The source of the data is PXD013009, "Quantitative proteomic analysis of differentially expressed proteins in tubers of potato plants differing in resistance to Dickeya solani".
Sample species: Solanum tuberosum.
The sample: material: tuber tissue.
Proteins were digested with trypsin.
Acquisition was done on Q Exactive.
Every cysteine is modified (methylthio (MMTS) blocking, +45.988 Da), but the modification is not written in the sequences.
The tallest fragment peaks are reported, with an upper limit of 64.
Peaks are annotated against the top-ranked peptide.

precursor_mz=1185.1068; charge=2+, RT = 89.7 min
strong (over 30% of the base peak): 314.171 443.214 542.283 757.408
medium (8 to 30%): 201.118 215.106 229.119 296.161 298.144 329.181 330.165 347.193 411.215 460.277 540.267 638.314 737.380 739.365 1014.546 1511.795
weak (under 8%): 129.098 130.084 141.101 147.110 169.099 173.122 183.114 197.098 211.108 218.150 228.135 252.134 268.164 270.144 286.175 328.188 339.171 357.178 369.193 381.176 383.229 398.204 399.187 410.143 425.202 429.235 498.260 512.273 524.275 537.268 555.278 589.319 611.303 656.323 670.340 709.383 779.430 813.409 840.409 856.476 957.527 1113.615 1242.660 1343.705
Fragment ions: 147.110 y1, 218.150 y2, 347.193 y3, 460.277 y4, 589.319 y5, 757.408 y7, 856.476 y8, 957.527 y9, 1014.546 y10, 1113.615 y11, 1242.660 y12, 1343.705 y13, 1511.795 y15, 215.106 b2, 314.171 b3, 443.214 b4, 542.283 b5, 670.340 b6, 130.084 y1-NH3, 329.181 y3-H2O, 330.165 y3-NH3, 296.161 b3-H2O, 425.202 b4-H2O, 524.275 b5-H2O, 739.365 b7-H2O, 840.409 b8-H2O, 286.175 a3, 211.108 internal VE-H2O, 228.135 internal VQ, 229.119 internal VE, 252.134 internal TPA-H2O, 268.164 internal VPA, 270.144 internal TPA, 328.188 internal VEV, 357.178 internal EVQ, 399.187 internal PATE, 429.235 internal TVEV, 498.260 internal PATEV, 540.267 internal PAEIE, 555.278 internal PATEVG, 611.303 internal PAEIEA
Possible peptides: {"(+42.01)-ATVEVQSTPATEVGTVPAEIEAK": "99%"}
Chemical formula: C102H169N25O39; Calculated monoisotopic mass: 2368.2010 Da; Intensity explained: 83%; Backbone bonds with an ion: 18 of 22; Order taken from the database: A1-T2, S7-T8, P9-A10, P17-A18